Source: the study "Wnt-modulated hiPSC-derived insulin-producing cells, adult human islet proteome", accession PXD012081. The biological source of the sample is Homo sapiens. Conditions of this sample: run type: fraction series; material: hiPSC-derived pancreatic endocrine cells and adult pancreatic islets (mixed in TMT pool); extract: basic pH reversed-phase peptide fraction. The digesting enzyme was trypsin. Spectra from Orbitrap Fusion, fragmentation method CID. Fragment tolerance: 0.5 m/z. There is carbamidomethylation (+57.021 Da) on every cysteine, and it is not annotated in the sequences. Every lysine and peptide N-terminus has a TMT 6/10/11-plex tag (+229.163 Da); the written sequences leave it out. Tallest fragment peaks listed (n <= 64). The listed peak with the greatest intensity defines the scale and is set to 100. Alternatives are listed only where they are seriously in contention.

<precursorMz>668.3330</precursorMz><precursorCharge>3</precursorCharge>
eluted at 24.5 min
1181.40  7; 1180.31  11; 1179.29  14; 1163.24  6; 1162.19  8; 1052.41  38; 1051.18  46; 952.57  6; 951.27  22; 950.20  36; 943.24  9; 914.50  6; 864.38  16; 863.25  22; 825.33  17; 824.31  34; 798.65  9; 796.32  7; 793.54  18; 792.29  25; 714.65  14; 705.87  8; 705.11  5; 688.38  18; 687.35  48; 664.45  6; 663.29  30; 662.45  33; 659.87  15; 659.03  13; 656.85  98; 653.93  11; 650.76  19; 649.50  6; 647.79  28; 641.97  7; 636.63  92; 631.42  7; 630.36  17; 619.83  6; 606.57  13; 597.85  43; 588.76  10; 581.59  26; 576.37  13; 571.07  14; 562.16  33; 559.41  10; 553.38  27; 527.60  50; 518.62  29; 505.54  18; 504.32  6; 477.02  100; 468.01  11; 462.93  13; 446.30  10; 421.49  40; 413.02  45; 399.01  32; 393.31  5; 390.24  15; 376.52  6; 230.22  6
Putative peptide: SELAGHQTSAESWGTGR
Assignment confidence: 99%
Theoretical neutral mass: 2001.9707 Da; Precursor mass error: +3.2 ppm; Matched intensity: 45%; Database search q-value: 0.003; Source protein: Large ribosomal subunit protein uL4 (RPL4, P36578); Residues: 55-71; Neutral mass: 2001.977 Da; Residues the ladder does not order: S1-E2, E11-S12, G14-R17
Annotated peaks:
477.02  b7++
527.60  b8++
687.35  y13++ or b5
1051.18  y10
413.02  b6++
950.20  y9
824.31  b6
662.45  parent-H2O+++
792.29  y7
863.25  y8
951.27  y9 isotope
630.36  b4
825.33  b6 isotope
390.24  y4
1179.29  y11
571.07  b9++
576.37  y5
606.57  b10++
659.03  y12++
1180.31  y11 isotope
559.41  b3
446.30  b2
796.32  a6
631.42  b4 isotope
952.57  b7